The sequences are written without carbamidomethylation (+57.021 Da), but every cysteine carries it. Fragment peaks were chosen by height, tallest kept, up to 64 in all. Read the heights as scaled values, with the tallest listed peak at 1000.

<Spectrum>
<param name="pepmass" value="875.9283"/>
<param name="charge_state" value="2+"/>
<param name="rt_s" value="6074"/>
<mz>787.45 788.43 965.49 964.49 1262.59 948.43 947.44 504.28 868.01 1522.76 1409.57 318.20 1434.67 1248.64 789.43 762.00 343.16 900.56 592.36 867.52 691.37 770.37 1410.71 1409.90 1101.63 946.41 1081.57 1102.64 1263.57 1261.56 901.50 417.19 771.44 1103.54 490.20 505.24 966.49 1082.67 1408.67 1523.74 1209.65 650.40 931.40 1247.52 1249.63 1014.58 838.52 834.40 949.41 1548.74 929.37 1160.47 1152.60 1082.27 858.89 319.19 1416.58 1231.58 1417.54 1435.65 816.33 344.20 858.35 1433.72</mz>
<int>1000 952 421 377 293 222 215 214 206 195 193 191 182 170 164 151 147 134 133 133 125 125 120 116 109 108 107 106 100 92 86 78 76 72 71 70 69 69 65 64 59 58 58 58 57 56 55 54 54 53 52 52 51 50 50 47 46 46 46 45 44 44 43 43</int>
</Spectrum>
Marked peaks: {"y3": 318.20, "y4": 417.19, "y5": 504.28, "y7": 787.45, "y8": 900.56, "y9": 1014.58, "y10": 1101.63, "y11": 1261.56, "y12": 1408.67, "b3": 343.16, "b4": 490.20, "b5": 650.40, "b8": 964.49, "b10": 1247.52, "b12": 1433.72, "y7-17": 770.37, "b7-17": 834.40, "b8-18": 946.41, "b8-17": 947.44, "y5 13C": 505.24, "y7-17 13C": 771.44, "y8 13C": 901.50}
ID: TQLFCSNLPWSVNGK
Confidence: 99%
Modified residues: only the fixed ones
Chemical formula: C78H119N21O23S
Calculated mass: 1749.8508 Da
Bond coverage: 9 of 14
From protein: RRM domain-containing protein (AB1Y20_011505, A0AB34IIF3)
Residues: 18-32
Species: Prymnesium parvum
Observed mass: 1749.842 Da

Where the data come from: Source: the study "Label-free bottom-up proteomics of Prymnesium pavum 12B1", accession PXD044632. The sample was sourced from Prymnesium parvum. The enzyme used for digestion was trypsin. Spectra were recorded on Orbitrap Fusion using CID fragmentation. Fragment m/z values are accurate only to about 0.5.